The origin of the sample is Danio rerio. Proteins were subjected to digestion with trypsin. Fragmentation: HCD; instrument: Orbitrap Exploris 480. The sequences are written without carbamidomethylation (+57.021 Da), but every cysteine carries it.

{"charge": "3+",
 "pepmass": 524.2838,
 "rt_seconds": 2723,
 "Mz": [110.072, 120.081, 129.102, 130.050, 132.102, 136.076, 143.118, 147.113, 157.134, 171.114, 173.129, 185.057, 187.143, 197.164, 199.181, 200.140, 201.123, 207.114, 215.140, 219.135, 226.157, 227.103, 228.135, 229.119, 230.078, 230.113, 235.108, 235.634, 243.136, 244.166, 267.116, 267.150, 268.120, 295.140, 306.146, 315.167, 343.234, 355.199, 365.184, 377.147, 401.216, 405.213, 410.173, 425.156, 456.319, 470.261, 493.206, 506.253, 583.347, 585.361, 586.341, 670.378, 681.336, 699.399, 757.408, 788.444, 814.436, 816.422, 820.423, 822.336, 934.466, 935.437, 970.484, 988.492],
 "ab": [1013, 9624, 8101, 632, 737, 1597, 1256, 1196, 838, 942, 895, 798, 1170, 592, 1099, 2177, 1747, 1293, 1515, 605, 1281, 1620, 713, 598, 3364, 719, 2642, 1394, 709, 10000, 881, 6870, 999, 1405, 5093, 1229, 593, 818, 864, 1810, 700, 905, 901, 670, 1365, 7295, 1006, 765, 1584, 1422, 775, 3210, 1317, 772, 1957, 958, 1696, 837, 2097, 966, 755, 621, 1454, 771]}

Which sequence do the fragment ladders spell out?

Charge 3+ and m/z 524.2838 put the neutral mass of the precursor at 1569.830 Da.

y series from the C-terminal end, starting value H2O + H+ (19.018):
y1 147.113: +128.095 = K
y2 244.166: +97.053 = P
y4 470.261: +226.095 = tentatively E + P, order unknown
y5 583.347: +113.086 = L/I
y6 670.378: +87.031 = S
y7 757.408: +87.030 = S
Difference between MH+ and the last y ion: 813.43 = a stretch that the mass alone does not identify

Reading the b ions from the N-terminus, with a proton (1.007) as the start:
b(n) 343.234: +342.227 = a stretch that the mass alone does not identify
b(n) 456.319: +113.085 = L/I
b(n) 585.361: +129.042 = E
b(n) 699.399: +114.038 = N
b(n) 814.436: +115.037 = D
b(n) 988.492: +174.056 = a mass that would fit S + S

What the steps support is <342.227>LENDSSL<226.095>PK; they leave the rest open. Mass does not tell L from I, so L stands for either.

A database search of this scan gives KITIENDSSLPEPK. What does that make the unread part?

The gap of 342.227 is KIT, calculated 342.227.
The gap of 226.095 is PE, calculated 226.095.
The peptide's calculated mass is 1569.825 Da.

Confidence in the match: 99%
Labelled peaks:
244.166	y2
129.102	y1-H2O
470.261	y4
670.378	y6
757.408	y7
814.436	b7
583.347	y5
970.484	b9-H2O
585.361	b5
235.634	y4²⁺
456.319	b4
226.157	y2-H2O
147.113	y1
355.199	y3-H2O
699.399	b6
988.492	b9
343.234	b3